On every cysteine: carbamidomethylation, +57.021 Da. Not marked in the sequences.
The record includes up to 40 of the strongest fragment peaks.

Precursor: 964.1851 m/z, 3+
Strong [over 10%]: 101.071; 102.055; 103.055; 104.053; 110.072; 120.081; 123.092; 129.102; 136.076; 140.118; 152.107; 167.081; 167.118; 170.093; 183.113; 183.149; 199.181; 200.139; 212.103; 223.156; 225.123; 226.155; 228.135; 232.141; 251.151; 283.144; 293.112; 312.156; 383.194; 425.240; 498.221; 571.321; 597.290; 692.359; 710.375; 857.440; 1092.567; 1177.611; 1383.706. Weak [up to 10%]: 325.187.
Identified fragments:
ion	m/z
E immonium	102.055
H immonium	110.072
F immonium	120.081
Y immonium	136.076
internal YE	293.112
b2	312.156
internal PLGD	383.194
b3	425.240
internal PLGDD	498.221
internal PLGDDV	597.290
y13^2+	692.359
y10	1092.567
y13	1383.706
Likeliest peptide: DK[+68.0262]LLPLGDDVIFIPGHGPLSTLGYER, low, 60%

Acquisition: Source organism: Escherichia coli. Recorded for this sample: material: whole-cell protein; genotype: wild type; extract: crotonyl-lysine peptide enrichment. Digested with trypsin. Instrument: Q Exactive; fragmentation: HCD.